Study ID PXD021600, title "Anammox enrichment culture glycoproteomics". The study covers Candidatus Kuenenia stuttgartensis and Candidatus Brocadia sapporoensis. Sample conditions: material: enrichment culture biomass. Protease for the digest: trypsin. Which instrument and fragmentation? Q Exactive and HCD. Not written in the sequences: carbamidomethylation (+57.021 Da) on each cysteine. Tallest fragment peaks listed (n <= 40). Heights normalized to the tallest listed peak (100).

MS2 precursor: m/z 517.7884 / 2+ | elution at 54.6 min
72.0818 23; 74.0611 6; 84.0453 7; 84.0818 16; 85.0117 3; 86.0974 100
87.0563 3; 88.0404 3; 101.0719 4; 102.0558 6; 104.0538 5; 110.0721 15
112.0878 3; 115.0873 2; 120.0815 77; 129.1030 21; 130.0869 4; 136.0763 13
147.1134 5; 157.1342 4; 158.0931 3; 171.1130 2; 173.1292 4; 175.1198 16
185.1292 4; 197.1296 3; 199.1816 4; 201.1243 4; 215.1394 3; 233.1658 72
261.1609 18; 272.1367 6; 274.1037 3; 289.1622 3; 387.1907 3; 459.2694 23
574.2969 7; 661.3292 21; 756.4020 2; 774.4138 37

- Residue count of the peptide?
  The peptide has 9 residues.

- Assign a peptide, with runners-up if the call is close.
  FILSDAVNR [99%]

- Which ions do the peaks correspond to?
  y1 = 175.12; y2 = 289.16; y4 = 459.27; y5 = 574.30; y6 = 661.33; y7 = 774.41; b2 = 261.16; y1-NH3 = 158.09; y2-NH3 = 272.14; y7-H2O = 756.40; a2 = 233.17; int AV = 171.11; int LS-CO = 173.13; int LS = 201.12; int SDA = 274.10; int LSDA = 387.19; immonium V = 72.08; immonium L/I = 86.10; immonium N = 87.06; immonium D = 88.04; immonium R-NH3 = 112.09; immonium F = 120.08

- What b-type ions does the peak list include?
  b2.

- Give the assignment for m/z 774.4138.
  m/z 774.4138 corresponds to y7, i.e. the last 7 residues (LSDAVNR), charge 1+.

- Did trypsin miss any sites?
  None present.